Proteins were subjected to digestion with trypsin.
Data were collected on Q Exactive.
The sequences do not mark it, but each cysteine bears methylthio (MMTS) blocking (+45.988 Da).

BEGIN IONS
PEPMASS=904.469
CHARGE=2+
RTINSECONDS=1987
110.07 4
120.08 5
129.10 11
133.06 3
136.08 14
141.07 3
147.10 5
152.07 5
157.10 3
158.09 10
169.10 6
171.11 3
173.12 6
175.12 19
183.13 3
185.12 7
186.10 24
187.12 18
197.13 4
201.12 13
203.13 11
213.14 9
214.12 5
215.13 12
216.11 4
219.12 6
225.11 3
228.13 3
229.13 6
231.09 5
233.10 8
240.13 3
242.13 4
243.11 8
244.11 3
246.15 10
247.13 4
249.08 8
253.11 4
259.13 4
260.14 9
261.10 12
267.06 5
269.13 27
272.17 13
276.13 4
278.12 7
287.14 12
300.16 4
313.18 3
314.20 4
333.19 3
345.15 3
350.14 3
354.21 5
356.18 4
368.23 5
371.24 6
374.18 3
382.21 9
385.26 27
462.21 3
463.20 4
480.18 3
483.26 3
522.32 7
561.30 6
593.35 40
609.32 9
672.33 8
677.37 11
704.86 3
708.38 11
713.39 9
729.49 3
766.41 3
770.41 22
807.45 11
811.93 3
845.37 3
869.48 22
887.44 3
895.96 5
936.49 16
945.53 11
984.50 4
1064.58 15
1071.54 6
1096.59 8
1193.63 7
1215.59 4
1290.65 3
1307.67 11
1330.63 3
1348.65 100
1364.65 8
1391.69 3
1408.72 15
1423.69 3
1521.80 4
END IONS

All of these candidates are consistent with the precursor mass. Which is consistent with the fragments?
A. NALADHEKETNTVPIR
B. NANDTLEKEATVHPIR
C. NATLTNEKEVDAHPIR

C, peptide NATLTNEKEVDAHPIR. Match counts for b and y ions: 4 for A, 5 for B and 17 for C.

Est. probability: 99%
Identified fragments: 593.35 y5 | 269.13 b3-H2O | 385.26 y3 | 175.12 y1 | 936.49 y8 | 1064.58 y9 | 1408.72 y12 | 287.14 b3 | 708.38 y6 | 807.45 y7 | 1307.67 y11 | 158.09 a2 | 382.21 b4-H2O | 522.32 y4 | 1193.63 y10 | 368.23 y3-NH3 | 895.96 parent-NH3++ | 1215.59 b11 | 1521.80 y13 | 110.07 H immonium | 811.93 y14++ | 1391.69 y12-NH3 | 1290.65 y11-NH3 | 1423.69 b13 | 483.26 b5-H2O | 704.86 y12++